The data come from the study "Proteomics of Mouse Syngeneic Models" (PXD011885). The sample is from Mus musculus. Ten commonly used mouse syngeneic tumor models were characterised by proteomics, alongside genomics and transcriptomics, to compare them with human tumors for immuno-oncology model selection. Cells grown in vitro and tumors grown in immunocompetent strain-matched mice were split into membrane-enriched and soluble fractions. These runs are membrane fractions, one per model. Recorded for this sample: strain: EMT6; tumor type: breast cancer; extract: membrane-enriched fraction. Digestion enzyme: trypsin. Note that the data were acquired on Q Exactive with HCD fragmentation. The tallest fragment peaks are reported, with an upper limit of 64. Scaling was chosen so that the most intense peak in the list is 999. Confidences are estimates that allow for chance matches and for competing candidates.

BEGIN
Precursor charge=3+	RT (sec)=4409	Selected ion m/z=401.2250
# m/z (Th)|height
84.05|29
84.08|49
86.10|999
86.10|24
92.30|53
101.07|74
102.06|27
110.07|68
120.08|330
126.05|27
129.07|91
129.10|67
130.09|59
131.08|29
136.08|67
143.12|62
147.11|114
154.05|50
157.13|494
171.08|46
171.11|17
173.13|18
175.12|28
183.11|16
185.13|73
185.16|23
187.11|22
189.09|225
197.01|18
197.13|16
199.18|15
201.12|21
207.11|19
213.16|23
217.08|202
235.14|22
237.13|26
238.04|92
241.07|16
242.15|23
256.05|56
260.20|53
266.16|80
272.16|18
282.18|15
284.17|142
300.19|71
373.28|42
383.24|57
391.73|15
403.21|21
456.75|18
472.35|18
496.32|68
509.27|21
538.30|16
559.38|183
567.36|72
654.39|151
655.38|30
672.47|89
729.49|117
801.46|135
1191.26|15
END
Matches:
1. ALSEFSALVHK (firm, 99%)
Modifications: none
Elemental formula: C55H88N14O16
Calculated mass: 1200.6503 Da
Precursor error: +2.4 ppm
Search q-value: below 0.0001
From protein: CD109 antigen (Cd109, Q8R422)
Protein positions: 1191-1201
What each peak is: 147.11 is y1 +K | 284.17 is y2 +H | 383.24 is y3 +V | 496.32 is y4 +L | 567.36 is y5 +A | 654.39 is y6 +S | 801.46 is y7 +F | 509.27 is y9^2 +SE | 185.13 is b2 +AL | 272.16 is b3 +S | 129.10 is y1-H2O | 130.09 is y1-NH3 | 266.16 is y2-H2O | 456.75 is y8-H2O^2 | 157.13 is a2 | 173.13 is int LS-CO | 183.11 is int LS-H2O | 185.16 is int LV-CO | 189.09 is int SE-CO | 201.12 is int LS | 213.16 is int LV | 217.08 is int SE | 237.13 is int VH | 84.05 is imm(E-H2O) | 84.08 is imm(K-NH3) | 86.10 is imm(L/I) | 102.06 is imm(E) | 110.07 is imm(H) | 120.08 is imm(F)